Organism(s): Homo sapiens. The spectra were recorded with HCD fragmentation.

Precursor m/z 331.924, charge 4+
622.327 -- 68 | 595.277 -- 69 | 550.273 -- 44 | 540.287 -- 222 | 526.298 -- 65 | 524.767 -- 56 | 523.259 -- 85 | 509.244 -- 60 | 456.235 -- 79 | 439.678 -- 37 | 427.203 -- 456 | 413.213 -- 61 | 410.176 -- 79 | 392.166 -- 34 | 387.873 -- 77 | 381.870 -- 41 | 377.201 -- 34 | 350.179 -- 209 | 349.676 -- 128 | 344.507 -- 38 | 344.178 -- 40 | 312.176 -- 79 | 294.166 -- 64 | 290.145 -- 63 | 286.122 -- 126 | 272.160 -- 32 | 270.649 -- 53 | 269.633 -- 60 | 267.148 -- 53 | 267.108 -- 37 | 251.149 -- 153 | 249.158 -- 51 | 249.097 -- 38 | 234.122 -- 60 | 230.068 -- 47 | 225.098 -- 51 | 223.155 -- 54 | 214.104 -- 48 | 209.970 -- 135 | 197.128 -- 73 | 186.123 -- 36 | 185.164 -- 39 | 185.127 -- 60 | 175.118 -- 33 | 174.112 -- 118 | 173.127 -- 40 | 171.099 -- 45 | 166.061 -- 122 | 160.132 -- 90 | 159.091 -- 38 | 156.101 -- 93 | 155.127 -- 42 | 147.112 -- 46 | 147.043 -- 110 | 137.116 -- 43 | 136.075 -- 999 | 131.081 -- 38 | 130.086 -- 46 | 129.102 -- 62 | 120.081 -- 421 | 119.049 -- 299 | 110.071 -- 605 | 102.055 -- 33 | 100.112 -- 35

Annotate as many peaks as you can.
{"290.145": "y2 +RD", "427.203": "y3 +H", "214.104": "y3^2", "540.287": "y4 +L", "270.649": "y4^2", "377.201": "y6^2 +NV", "456.235": "y8^2 +SA", "524.767": "y9^2 +H", "350.179": "y9^3", "387.873": "y10^3 +I", "410.176": "y3-NH3", "523.259": "y4-NH3", "622.327": "y5-NH3", "249.158": "a2", "223.155": "internal-IH-CO", "225.098": "internal-HS", "251.149": "internal-IH", "294.166": "internal-HR", "110.071": "imm(H)", "136.075": "imm(Y)"}

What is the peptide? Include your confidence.
YIHSANVLHRD, near certain

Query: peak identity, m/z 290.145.
The annotation at m/z 290.145 is y2, which stands for the last 2 residues (RD), charge 1+.